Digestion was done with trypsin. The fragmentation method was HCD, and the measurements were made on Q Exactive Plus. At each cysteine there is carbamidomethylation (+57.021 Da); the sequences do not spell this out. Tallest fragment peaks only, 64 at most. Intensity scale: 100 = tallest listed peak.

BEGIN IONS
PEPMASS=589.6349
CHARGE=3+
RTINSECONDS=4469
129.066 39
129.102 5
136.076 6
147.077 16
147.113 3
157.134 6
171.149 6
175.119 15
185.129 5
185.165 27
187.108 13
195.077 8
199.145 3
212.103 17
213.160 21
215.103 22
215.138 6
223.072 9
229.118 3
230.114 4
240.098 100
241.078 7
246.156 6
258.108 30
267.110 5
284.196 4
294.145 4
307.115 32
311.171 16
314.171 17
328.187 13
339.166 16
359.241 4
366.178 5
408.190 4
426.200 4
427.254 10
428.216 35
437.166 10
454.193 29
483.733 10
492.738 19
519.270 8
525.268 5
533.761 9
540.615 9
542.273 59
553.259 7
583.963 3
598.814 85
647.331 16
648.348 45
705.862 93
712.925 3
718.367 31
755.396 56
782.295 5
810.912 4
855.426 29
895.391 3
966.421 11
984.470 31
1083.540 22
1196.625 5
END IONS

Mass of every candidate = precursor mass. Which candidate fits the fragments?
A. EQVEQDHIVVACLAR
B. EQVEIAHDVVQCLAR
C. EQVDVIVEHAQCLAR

Candidate C. Matched fragment ions of the b and y series: 7 for A, 8 for B and 19 for C.

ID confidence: 99%
Marked peaks: internal LA-CO 157.134, y1 175.119, internal LA 185.129, internal VI-CO 185.165, internal VD-CO 187.108, internal VI 213.160, internal VD 215.103, internal VE 229.118, a2 230.114, b2-H2O 240.098, y2 246.156, b2 258.108, internal EH 267.110, internal VDV 314.171, internal DVI 328.187, b3-H2O 339.166, y3 359.241, internal VEH 366.178, internal VDVI 427.254, y7++ 428.216, b4-H2O 454.193, y8-H2O++ 483.733, y8++ 492.738, y4 519.270, b9++ 525.268, y9-NH3++ 533.761, y9++ 542.273, b5-H2O 553.259, parent-NH3+++ 583.963, y10++ 598.814, y5 647.331, y11++ 648.348, y12++ 705.862, y6 718.367, y13++ 755.396, y14-NH3++ 810.912, y7 855.426, y8 984.470, y9 1083.540, y10 1196.625